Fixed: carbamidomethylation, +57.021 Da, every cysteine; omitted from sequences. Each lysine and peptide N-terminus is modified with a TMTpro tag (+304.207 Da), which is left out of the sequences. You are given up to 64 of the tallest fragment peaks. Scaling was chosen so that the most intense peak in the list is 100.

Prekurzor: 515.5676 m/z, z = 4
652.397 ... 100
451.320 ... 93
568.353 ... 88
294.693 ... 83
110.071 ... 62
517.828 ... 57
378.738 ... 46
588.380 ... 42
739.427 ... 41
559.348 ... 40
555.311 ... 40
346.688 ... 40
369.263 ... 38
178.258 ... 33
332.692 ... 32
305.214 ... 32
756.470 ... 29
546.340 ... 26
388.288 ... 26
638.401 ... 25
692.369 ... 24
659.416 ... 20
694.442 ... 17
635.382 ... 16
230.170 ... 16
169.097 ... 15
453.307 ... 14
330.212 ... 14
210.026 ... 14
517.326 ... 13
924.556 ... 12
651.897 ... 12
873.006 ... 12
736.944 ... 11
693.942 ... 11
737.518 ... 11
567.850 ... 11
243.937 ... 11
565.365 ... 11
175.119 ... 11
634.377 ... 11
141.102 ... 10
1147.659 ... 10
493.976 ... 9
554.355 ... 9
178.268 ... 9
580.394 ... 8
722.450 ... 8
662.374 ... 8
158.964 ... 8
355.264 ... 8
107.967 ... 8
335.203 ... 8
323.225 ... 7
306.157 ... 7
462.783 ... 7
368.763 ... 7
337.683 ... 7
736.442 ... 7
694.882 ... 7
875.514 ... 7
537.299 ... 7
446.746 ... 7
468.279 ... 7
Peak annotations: 652.397: b7²⁺, 451.320: y1, 568.353: b5²⁺, 294.693: y2²⁺, 110.071: Imm-H, 517.828: b4²⁺, 378.738: y4²⁺, 588.380: y2, 559.348: b5-H2O²⁺, 369.263: b1²⁺, 305.214: whole tag, 756.470: y4, 659.416: y3, 169.097: PA internal, 453.307: b3²⁺, 330.212: y3²⁺, 924.556: y6, 736.944: b9²⁺ 13C, 737.518: b1, 141.102: PA-CO internal, 306.157: PAH internal, 462.783: y6²⁺, 736.442: b9²⁺
Plausible peptides: {"KPAETPAPAHK": "99%"}
PTMs: only the fixed ones
Share of listed intensity explained: 58%
Bond coverage: 8 of 10
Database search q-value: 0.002
Protein match: Dihydrolipoyllysine-residue succinyltransferase component of 2-oxoglutarate dehydrogenase complex, mitochondrial (Dlst, Q9D2G2)
Protein's organism: Mus musculus
Precursor neutral mass: 2058.241 Da

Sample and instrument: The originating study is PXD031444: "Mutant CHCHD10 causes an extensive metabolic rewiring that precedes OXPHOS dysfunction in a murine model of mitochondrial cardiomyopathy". The analysed material came from Mus musculus. Sample conditions: material: heart. Digestion protease: trypsin. Data were collected with HCD fragmentation on Orbitrap Fusion Lumos.